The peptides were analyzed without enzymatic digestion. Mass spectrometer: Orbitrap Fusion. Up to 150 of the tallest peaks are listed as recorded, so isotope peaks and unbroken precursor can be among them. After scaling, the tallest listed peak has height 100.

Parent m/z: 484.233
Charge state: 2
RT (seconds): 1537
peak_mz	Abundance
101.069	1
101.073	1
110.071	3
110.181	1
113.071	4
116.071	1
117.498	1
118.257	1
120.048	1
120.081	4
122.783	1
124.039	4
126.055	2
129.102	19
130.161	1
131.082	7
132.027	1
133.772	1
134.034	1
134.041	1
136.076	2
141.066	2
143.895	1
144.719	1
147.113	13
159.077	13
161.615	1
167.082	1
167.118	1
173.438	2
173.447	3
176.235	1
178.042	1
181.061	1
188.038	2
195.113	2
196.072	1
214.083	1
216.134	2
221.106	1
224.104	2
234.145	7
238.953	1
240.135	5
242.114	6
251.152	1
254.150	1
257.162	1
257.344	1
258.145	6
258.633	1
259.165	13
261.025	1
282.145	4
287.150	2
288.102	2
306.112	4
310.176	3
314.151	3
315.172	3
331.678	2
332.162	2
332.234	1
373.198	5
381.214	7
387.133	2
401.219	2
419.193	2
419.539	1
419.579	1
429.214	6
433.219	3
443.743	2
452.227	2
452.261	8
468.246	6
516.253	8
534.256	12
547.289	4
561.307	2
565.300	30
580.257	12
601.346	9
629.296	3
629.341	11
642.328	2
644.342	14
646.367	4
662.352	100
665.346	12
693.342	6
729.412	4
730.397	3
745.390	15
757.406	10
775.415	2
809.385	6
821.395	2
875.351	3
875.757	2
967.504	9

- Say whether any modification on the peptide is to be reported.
  Yes, modified as follows: oxidation on M3.

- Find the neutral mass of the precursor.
  From (m/z − 1.00728) × 2 we get 966.451 Da.

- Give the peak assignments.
  662.35 y6, 565.30 y5, 129.10 y1-H2O, 745.39 y7-CH4SO, 644.34 y6-H2O, 159.08 b2, 147.11 y1, 131.08 a2, 234.15 y2, 381.21 y3, 809.39 y7, 242.11 b3-CH4SO, 468.25 y4, 429.21 internal PPSF, 306.11 b3, 120.08 imm(F), 547.29 y5-H2O, 282.15 internal PPS, 314.15 internal PSF-H2O, 216.13 y2-H2O, 419.19 internal PSFS, 141.07 b2-H2O, 195.11 internal PP, 331.68 y6++, 288.10 b3-H2O, 332.16 internal PSF, 167.12 internal PP-CO

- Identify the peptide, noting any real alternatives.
  * TGM[+15.9949]PPSFSK	very high, 99%

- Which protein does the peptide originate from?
  Protein transport protein Sec31A (SEC31A, O94979), residues 1073 to 1081.

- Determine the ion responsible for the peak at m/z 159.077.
  m/z 159.077 = b2; the first 2 residues (TG), charge 1+.

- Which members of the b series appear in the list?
  b2 and b3.